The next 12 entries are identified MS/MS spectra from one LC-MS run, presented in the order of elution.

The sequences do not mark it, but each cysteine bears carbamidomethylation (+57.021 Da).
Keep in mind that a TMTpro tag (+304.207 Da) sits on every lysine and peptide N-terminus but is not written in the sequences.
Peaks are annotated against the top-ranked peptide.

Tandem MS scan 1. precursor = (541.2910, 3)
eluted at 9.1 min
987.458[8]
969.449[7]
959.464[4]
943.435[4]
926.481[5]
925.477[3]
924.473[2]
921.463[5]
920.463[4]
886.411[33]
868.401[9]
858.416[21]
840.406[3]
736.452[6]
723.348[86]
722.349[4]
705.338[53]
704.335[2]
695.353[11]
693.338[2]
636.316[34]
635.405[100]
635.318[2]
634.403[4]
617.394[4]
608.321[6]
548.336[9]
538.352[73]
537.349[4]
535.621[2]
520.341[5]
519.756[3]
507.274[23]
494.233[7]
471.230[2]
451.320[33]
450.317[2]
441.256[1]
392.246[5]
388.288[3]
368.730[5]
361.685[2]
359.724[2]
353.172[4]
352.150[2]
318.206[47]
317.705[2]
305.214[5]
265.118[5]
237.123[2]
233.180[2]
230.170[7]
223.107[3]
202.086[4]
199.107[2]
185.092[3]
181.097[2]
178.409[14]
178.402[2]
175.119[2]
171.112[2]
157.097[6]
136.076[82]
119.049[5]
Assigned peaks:
451.320,y1 +K
538.352,y2 +S
635.405,y3 +P
318.206,y3^2+
736.452,y4 +T
368.730,y4^2+
392.246,b1 +S
507.274,b2 +D
636.316,b3 +E
723.348,b4 +S
886.411,b5 +Y
987.458,b6 +T
520.341,y2-H2O
617.394,y3-H2O
359.724,y4-H2O^2+
441.256,y5-H2O^2+
705.338,b4-H2O
868.401,b5-H2O
969.449,b6-H2O
608.321,a3
695.353,a4
858.416,a5
959.464,a6
157.097,int. PS-CO
171.112,int. TP-CO
181.097,int. TP-H2O
185.092,int. PS
199.107,int. TP
237.123,int. YT-CO
265.118,int. YT
352.150,int. SYT
136.076,imm Y
305.214,cleaved tag
Peptide: SDESYTPSK
Chance of being right: 0.99
PTMs: only the fixed ones | Formula: C58[13C]14H114N12[15N]4O25 | Mass error: +1.2 ppm | Explained intensity: 85% | Bond coverage: 8 of 8 | From protein: Anaphase-promoting complex subunit 10 (ANAPC10, Q9UM13)

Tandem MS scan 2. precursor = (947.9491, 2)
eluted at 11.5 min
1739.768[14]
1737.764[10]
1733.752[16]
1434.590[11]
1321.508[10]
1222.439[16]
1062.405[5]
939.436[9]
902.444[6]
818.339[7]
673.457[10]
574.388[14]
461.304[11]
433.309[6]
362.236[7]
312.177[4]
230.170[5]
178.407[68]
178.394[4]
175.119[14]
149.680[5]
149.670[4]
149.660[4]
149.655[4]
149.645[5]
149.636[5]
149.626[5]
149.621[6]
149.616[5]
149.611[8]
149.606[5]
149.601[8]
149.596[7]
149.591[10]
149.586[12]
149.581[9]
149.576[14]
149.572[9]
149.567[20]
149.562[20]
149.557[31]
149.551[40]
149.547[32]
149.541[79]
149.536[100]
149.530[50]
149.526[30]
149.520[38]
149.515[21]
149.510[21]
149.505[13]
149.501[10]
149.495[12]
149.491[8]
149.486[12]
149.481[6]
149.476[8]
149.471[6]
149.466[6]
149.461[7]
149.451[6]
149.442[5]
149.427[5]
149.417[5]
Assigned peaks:
175.119,y1 +R
312.177,y2 +H
818.339,y6
1062.405,y8 +DE
1222.439,y9 +C
1321.508,y10 +V
1434.590,y11 +L
362.236,b1 +G
461.304,b2 +V
574.388,b3 +L
673.457,b4 +V
433.309,a2
939.436,precursor-NH3^2+
Peptide: GVLVCDECCSVHR
Chance of being right: 0.90
PTMs: only the fixed ones | Formula: C70[13C]7H128N22[15N]2O25S3 | Mass error: +0.9 ppm | Explained intensity: 13% | Bond coverage: 8 of 12 | From protein: ARF GTPase-activating protein GIT1 (GIT1, Q9Y2X7)

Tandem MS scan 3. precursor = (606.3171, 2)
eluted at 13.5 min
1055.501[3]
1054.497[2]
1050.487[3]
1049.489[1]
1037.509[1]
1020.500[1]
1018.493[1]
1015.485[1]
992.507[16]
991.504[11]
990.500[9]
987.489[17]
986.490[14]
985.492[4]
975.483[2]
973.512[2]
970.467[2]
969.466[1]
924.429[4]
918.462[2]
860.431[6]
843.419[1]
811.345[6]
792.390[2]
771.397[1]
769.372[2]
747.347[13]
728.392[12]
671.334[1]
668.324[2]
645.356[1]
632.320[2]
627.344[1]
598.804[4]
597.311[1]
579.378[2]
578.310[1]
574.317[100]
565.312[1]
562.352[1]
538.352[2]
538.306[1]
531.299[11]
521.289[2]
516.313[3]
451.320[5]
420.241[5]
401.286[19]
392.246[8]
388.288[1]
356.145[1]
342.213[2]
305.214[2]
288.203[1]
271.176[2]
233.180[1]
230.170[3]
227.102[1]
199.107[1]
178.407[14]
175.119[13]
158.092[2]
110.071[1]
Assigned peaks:
175.119,y1 +R
288.203,y2 +L
401.286,y3 +L
516.313,y4 +D
645.356,y5 +E
792.390,y6 +M[Oxidation]
420.241,b1 +D
811.345,b4 +M[Oxidation]ED
924.429,b5 +L
1037.509,b6 +L
158.092,y1-NH3
271.176,y2-NH3
627.344,y5-H2O
728.392,y6-CH4SO
632.320,b3-CH4SO
747.347,b4-CH4SO
860.431,b5-CH4SO
973.512,b6-CH4SO
392.246,a1
668.324,a3
574.317,precursor-CH4SO^2+
597.311,precursor-H2O^2+
305.214,cleaved tag
Peptide: DM[Oxidation]EDLLR
Chance of being right: 0.99
PTMs: oxidation on M2 | Formula: C44[13C]7H87N11[15N]2O18S | Mass error: +0.7 ppm | Explained intensity: 58% | Bond coverage: 6 of 6 | From protein: Rho guanine nucleotide exchange factor 1 (ARHGEF1, Q92888)

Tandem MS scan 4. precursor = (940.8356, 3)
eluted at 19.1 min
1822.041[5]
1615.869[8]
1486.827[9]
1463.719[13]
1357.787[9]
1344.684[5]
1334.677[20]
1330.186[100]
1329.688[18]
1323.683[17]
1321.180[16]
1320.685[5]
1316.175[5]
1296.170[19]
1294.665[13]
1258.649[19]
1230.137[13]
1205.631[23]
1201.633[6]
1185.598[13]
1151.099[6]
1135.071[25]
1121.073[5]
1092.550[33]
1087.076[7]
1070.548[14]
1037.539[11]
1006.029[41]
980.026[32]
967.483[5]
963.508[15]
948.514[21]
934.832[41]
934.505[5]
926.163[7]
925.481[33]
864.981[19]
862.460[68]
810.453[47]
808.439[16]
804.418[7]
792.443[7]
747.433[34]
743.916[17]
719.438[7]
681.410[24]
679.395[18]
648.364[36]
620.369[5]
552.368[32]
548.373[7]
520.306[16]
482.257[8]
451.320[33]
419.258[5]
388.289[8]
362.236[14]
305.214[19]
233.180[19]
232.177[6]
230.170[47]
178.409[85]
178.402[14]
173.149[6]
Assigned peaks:
451.320,y1 +K
552.368,y2 +T
681.410,y3 +E
810.453,y4 +E
925.481,y5 +D
1357.787,y6 +K
679.395,y6^2+
1486.827,y7 +E
743.916,y7^2+
1615.869,y8 +E
808.439,y8^2+
864.981,y9^2+ +I
980.026,y11^2+ +TE
1037.539,y12^2+ +D
1087.076,y13^2+ +V
1151.099,y14^2+ +Q
1201.633,y15^2+ +T
1230.137,y16^2+ +G
362.236,b1 +G
419.258,b2 +G
520.306,b3 +T
648.364,b4 +Q
747.433,b5 +V
862.460,b6 +D
963.508,b7 +T
1092.550,b8 +E
1205.631,b9 +I
1334.677,b10 +E
1463.719,b11 +E
948.514,b12^2+ +K
1006.029,b13^2+ +D
1070.548,b14^2+ +E
1135.071,b15^2+ +E
1185.598,b16^2+ +T
792.443,y4-H2O
620.369,a4
719.438,a5
934.832,precursor-H2O^3+
305.214,cleaved tag
Peptide: GGTQVDTEIEEKDEETK
Chance of being right: 0.99
PTMs: only the fixed ones | Formula: C101[13C]21H201N23[15N]6O45 | Mass error: -0.3 ppm | Explained intensity: 64% | Bond coverage: 16 of 16 | From protein: Fibronectin type-III domain-containing protein 3A (FNDC3A, Q9Y2H6)

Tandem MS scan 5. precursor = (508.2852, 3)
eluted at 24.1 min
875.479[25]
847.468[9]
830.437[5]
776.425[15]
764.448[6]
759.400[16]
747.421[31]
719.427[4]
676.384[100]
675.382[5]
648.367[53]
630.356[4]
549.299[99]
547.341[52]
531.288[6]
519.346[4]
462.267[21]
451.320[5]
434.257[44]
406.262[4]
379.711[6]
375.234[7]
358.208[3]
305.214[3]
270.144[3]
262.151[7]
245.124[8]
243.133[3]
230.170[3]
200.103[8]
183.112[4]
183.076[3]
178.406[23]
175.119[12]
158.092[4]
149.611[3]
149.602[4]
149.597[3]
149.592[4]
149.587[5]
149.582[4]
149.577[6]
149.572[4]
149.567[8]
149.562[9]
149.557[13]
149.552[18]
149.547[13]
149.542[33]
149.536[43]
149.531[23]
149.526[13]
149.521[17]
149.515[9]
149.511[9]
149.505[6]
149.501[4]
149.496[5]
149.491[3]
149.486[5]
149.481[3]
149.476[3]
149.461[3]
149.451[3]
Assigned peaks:
175.119,y1 +R
262.151,y2 +S
375.234,y3 +L
462.267,y4 +S
549.299,y5 +S
648.367,y6 +V
776.425,y7 +Q
847.468,y8 +A
434.257,b1 +E
547.341,b2 +L
676.384,b3 +E
747.421,b4 +A
875.479,b5 +Q
158.092,y1-NH3
245.124,y2-NH3
358.208,y3-NH3
531.288,y5-H2O
630.356,y6-H2O
759.400,y7-NH3
379.711,y7-H2O^2+
830.437,y8-NH3
406.262,a1
519.346,a2
719.427,a4
200.103,int. AQ
243.133,int. LE
305.214,cleaved tag
Peptide: ELEAQVSSLSR
Chance of being right: 0.99
PTMs: only the fixed ones | Formula: C58[13C]7H112N16[15N]2O23 | Mass error: +0.9 ppm | Explained intensity: 63% | Bond coverage: 10 of 10 | From protein: Serine/threonine-protein kinase MRCK gamma (CDC42BPG, Q6DT37)

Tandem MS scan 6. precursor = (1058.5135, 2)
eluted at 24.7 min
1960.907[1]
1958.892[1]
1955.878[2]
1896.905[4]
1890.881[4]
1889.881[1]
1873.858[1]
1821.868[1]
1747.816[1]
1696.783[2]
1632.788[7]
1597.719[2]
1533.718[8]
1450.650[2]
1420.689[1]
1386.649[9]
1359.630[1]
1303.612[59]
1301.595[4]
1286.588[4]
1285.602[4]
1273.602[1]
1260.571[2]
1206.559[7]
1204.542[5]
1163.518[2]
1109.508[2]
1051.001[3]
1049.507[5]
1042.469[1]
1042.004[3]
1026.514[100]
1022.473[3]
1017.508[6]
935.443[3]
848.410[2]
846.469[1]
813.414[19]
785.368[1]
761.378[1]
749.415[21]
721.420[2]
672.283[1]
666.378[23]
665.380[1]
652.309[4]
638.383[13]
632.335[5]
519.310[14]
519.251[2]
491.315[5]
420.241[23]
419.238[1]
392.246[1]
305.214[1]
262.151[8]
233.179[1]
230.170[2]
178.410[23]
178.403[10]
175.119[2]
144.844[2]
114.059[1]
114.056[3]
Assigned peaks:
175.119,y1 +R
262.151,y2 +S
519.251,y4 +QE
632.335,y5 +L
761.378,y6 +E
848.410,y7 +S
935.443,y8 +S
1022.473,y9 +S
1109.508,y10 +S
1206.559,y11 +P
1303.612,y12 +P
652.309,y12^2+
1450.650,y13 +M[Oxidation]
1597.719,y14 +F
1696.783,y15 +V
420.241,b1 +D
519.310,b2 +V
666.378,b3 +F
813.414,b4 +M[Oxidation]
1285.602,y12-H2O
1286.588,y12-NH3
1386.649,y13-CH4SO
1533.718,y14-CH4SO
1632.788,y15-CH4SO
749.415,b4-CH4SO
846.469,b5-CH4SO
1420.689,b11-CH4SO
392.246,a1
491.315,a2
638.383,a3
1026.514,precursor-CH4SO^2+
1049.507,precursor-H2O^2+
305.214,cleaved tag
Peptide: DVFM[Oxidation]PPSSSSELQESR
Chance of being right: 0.99
PTMs: oxidation on M4 | Formula: C83[13C]7H143N21[15N]2O33S | Mass error: +0.5 ppm | Explained intensity: 80% | Bond coverage: 14 of 15 | From protein: Methyl-CpG-binding domain protein 4 (MBD4, O95243)

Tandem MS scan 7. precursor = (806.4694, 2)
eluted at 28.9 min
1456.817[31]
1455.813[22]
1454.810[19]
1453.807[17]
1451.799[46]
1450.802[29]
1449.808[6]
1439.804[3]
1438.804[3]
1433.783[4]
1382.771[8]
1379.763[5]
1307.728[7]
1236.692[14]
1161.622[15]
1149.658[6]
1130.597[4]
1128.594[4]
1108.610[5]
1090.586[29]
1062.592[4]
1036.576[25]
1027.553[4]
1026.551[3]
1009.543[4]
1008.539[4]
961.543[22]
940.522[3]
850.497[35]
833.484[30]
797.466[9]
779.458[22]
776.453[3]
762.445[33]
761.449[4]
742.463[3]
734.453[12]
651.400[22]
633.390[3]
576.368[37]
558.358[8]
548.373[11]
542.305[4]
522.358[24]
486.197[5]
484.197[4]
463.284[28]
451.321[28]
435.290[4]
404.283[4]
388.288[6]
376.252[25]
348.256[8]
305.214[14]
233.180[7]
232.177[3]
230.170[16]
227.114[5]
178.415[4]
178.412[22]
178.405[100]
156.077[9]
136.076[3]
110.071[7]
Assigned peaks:
451.321,y1 +K
522.358,y2 +A
651.400,y3 +E
779.458,y4 +Q
850.497,y5 +A
1036.576,y6 +W
1149.658,y7 +L
1236.692,y8 +S
376.252,b1 +A
463.284,b2 +S
576.368,b3 +L
762.445,b4 +W
833.484,b5 +A
961.543,b6 +Q
1090.586,b7 +E
1161.622,b8 +A
633.390,y3-H2O
761.449,y4-H2O
558.358,b3-H2O
348.256,a1
435.290,a2
548.373,a3
734.453,a4
1062.592,a7
797.466,precursor-H2O^2+
305.214,cleaved tag
Peptide: ASLWAQEAK
Chance of being right: 0.99
PTMs: only the fixed ones | Formula: C61[13C]14H120N14[15N]4O20 | Mass error: -2.2 ppm | Explained intensity: 52% | Bond coverage: 8 of 8 | From protein: Centrosome-associated protein CEP250 (CEP250, Q9BV73)

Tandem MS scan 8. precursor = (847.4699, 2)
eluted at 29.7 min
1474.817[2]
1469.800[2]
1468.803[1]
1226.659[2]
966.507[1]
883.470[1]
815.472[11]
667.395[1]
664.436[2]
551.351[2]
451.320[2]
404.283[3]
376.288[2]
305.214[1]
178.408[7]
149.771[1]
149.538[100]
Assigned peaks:
451.320,y1 +K
667.395,y3 +SE
883.470,y5 +SE
404.283,b1 +V
551.351,b2 +F
664.436,b3 +L
966.507,y6-CH4SO
1226.659,y8-CH4SO
376.288,a1
815.472,precursor-CH4SO^2+
305.214,cleaved tag
Peptide: VFLM[Oxidation]SESEK
Chance of being right: 0.90
PTMs: oxidation on M4 | Formula: C63[13C]14H126N12[15N]4O23S | Mass error: -0.1 ppm | Explained intensity: 20% | Bond coverage: 6 of 8 | From protein: Probable ATP-dependent RNA helicase DDX23 (DDX23, Q9BUQ8)

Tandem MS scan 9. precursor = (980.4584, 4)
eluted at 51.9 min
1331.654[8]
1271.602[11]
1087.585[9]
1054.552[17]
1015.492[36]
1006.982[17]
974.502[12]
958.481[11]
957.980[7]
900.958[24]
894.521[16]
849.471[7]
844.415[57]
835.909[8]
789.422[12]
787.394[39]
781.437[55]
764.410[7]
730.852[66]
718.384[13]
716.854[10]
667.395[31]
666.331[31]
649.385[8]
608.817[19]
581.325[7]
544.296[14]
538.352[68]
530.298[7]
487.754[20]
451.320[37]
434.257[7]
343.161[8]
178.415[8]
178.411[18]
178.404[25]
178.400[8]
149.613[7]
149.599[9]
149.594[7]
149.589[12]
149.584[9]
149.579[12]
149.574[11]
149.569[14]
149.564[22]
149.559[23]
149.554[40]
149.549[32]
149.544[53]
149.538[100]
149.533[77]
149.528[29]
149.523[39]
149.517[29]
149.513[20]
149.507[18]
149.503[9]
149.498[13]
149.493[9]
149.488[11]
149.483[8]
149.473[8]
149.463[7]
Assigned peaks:
451.320,y1 +K
538.352,y2 +S
667.395,y3 +E
781.437,y4 +N
894.521,y5 +L
1054.552,y6 +C
1271.602,y8 +GC
434.257,b1 +E
581.325,b2 +F
718.384,b3 +H
789.422,b4 +A
974.502,b6 +GQ
487.754,b6^2+
1087.585,b7 +I
544.296,b7^2+
608.817,b8^2+ +E
1331.654,b9 +D
666.331,b9^2+
730.852,b10^2+ +E
787.394,b11^2+ +L
844.415,b12^2+ +N
900.958,b13^2+ +L
957.980,b14^2+ +N
1015.492,b15^2+ +D
649.385,y3-H2O
764.410,y4-NH3
835.909,b12-NH3^2+
1006.982,b15-NH3^2+
343.161,int. LND
958.481,b14^2+ isotope
Peptide: EFHAGQIEDELNLNDINGCSSGCCLNESK
Chance of being right: 0.99
PTMs: only the fixed ones | Formula: C149[13C]14H258N42[15N]4O59S3 | Mass error: -1.8 ppm | Explained intensity: 49% | Bond coverage: 21 of 28 | From protein: Protein phosphatase Slingshot homolog 2 (SSH2, Q76I76)

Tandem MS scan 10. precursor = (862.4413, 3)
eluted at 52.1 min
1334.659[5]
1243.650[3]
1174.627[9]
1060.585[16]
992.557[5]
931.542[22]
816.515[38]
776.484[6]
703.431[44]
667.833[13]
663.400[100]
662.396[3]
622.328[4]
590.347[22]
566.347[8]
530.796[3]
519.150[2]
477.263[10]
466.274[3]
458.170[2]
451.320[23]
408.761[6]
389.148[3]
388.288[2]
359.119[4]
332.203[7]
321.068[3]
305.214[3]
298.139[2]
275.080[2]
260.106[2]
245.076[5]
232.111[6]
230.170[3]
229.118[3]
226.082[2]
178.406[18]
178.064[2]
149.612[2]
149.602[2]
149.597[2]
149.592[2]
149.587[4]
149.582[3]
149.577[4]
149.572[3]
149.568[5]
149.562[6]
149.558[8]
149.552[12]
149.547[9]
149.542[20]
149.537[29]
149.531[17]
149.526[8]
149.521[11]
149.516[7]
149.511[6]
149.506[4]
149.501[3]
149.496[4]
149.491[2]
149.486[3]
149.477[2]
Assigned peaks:
451.320,y1 +K
566.347,y2 +D
663.400,y3 +P
332.203,y3^2+
776.484,y4 +L
992.557,y6 +ES
477.263,b2 +GD
590.347,b3 +I
703.431,b4 +L
816.515,b5 +L
931.542,b6 +D
1060.585,b7 +E
1174.627,b8 +N
1334.659,b9 +C
229.118,int. DI
232.111,int. CV-CO
245.076,int. DE
260.106,int. CV
275.080,int. NC
321.068,int. CC
359.119,int. DEN
389.148,int. CVE
519.150,int. DENC
305.214,cleaved tag
Peptide: GDILLDENCCVESLPDK
Chance of being right: 0.99
PTMs: only the fixed ones | Formula: C97[13C]14H183N23[15N]4O38S2 | Mass error: +0.4 ppm | Explained intensity: 59% | Bond coverage: 13 of 16 | From protein: Switch-associated protein 70 (SWAP70, Q9UH65)

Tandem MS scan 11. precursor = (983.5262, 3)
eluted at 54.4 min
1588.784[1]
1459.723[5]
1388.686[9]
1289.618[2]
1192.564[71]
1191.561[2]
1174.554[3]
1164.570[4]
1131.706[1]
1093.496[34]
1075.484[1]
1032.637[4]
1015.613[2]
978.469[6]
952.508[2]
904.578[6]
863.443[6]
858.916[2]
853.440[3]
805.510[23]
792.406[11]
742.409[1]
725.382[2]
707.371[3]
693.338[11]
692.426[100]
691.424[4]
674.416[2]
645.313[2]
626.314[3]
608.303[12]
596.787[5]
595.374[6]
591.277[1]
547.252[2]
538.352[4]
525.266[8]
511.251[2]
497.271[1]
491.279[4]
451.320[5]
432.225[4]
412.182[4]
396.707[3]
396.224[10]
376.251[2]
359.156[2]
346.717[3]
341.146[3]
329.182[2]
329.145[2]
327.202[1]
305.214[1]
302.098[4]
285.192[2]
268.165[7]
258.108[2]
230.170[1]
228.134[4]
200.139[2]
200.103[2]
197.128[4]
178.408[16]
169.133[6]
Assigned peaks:
451.320,y1 +K
538.352,y2 +S
595.374,y3 +G
692.426,y4 +P
346.717,y4^2+
805.510,y5 +I
904.578,y6 +V
1032.637,y7 +Q
1131.706,y8 +V
376.251,b1 +A
491.279,b2 +D
693.338,b4 +SD
792.406,b5 +V
863.443,b6 +A
978.469,b7 +D
1093.496,b8 +D
1192.564,b9 +V
1289.618,b10 +P
1388.686,b11 +V
1459.723,b12 +A
674.416,y4-H2O
1015.613,y7-NH3
1075.484,b8-H2O
1174.554,b9-H2O
1164.570,a9
169.133,int. VP-CO
197.128,int. VP
200.103,int. AQ
200.139,int. VQ-CO
228.134,int. VQ
258.108,int. QE
268.165,int. PVA
302.098,int. ADD
327.202,int. VQV
329.145,int. AQE
329.182,int. TVQ
341.146,int. QET-H2O
359.156,int. QET
396.224,int. PVAQ
525.266,int. PVAQE
626.314,int. PVAQET
305.214,cleaved tag
Peptide: ADSDVADDVPVAQETVQVIPGSK
Chance of being right: 0.99
PTMs: only the fixed ones | Formula: C115[13C]14H212N28[15N]4O45 | Mass error: -2.3 ppm | Explained intensity: 84% | Bond coverage: 19 of 22 | From protein: Oxysterol-binding protein-related protein 2 (OSBPL2, Q9H1P3)

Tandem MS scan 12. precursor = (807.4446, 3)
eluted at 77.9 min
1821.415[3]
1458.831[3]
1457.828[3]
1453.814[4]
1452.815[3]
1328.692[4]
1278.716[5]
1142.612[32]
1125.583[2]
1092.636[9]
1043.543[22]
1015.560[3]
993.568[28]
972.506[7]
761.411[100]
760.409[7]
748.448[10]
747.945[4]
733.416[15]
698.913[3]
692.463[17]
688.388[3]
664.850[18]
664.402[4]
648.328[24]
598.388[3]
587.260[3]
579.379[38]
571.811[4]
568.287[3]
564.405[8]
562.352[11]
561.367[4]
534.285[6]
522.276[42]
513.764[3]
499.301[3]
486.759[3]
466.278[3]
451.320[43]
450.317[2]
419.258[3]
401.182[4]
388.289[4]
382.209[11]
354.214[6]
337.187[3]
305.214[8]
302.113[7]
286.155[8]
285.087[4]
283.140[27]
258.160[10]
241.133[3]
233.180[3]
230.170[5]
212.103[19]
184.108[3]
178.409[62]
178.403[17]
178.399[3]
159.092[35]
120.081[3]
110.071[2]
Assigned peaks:
451.320,y1 +K
579.379,y2 +Q
692.463,y3 +I
993.568,y5 +WD
1092.636,y6 +V
1278.716,y7 +W
419.258,b1 +N
534.285,b2 +D
648.328,b3 +N
761.411,b4 +I
972.506,b6 +PN
1043.543,b7 +A
1142.612,b8 +V
1328.692,b9 +W
561.367,y2-H2O
562.352,y2-NH3
1125.583,b8-NH3
733.416,a4
184.108,int. PN-CO
212.103,int. PN
258.160,int. VW-CO
283.140,int. PNA
286.155,int. VW
302.113,int. WD
382.209,int. PNAV
401.182,int. VWD
568.287,int. PNAVW
587.260,int. WVWD
159.092,imm W
305.214,cleaved tag
Peptide: NDNIPNAVWVWDIQK
Chance of being right: 0.99
PTMs: only the fixed ones | Formula: C99[13C]14H172N24[15N]4O30 | Mass error: -1.1 ppm | Explained intensity: 67% | Bond coverage: 12 of 14 | From protein: WD repeat-containing protein WRAP73 (WRAP73, Q9P2S5)

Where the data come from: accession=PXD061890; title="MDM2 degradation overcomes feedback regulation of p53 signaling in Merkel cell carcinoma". Sample: Homo sapiens. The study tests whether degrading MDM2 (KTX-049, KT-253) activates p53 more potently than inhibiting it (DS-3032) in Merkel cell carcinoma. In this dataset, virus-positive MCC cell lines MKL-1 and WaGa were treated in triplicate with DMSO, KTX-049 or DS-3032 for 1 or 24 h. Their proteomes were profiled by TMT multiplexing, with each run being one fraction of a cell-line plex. The sample was digested using trypsin. Fragmentation: HCD; instrument: Orbitrap Fusion Lumos.